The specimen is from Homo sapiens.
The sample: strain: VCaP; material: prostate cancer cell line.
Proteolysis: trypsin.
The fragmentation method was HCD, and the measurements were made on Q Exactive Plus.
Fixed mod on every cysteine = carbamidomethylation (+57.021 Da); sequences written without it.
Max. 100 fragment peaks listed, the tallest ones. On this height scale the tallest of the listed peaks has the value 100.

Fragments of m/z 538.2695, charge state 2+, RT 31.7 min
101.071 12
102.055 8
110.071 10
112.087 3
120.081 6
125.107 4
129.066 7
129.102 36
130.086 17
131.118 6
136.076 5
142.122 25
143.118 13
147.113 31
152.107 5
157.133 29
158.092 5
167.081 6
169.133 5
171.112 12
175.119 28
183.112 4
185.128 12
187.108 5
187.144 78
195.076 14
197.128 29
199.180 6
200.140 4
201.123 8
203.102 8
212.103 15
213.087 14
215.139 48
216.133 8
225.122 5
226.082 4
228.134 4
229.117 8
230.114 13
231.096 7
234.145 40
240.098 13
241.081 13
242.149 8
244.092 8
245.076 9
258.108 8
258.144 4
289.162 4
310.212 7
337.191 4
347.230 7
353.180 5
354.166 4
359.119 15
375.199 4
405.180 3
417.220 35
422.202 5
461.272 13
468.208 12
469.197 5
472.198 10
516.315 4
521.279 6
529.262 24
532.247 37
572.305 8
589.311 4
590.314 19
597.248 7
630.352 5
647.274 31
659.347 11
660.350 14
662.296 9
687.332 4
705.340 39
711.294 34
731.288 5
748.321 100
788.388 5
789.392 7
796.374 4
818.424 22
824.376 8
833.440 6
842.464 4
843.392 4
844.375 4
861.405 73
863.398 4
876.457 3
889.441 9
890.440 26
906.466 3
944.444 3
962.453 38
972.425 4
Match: QELDENISK
ID confidence: firm, 99%
Modifications: none | Chemical formula: C44H74N12O19 | Theoretical neutral mass: 1074.5193 Da | Backbone bonds with an ion: 7 of 8 | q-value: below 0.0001 | Protein: Probable helicase senataxin (SETX, Q7Z333) | Protein positions: 2110-2118 | Protein's organism: Homo sapiens | Observed mass: 1074.524 Da
What each peak is:
101.071	a1
102.055	E immonium
129.102	y1-H2O
130.086	y1-NH3
147.113	y1
216.133	y2-H2O
230.114	a2
234.145	y2
240.098	b2-H2O
241.081	b2-NH3
258.108	b2
347.230	y3
354.166	b3-NH3
359.119	internal DEN
461.272	y4
468.208	b4-H2O
469.197	b4-NH3
529.262	precursor-H2O^2
572.305	y5-H2O
590.314	y5
597.248	b5-H2O
687.332	y6-H2O
705.340	y6
711.294	b6-H2O
818.424	y7
824.376	b7-H2O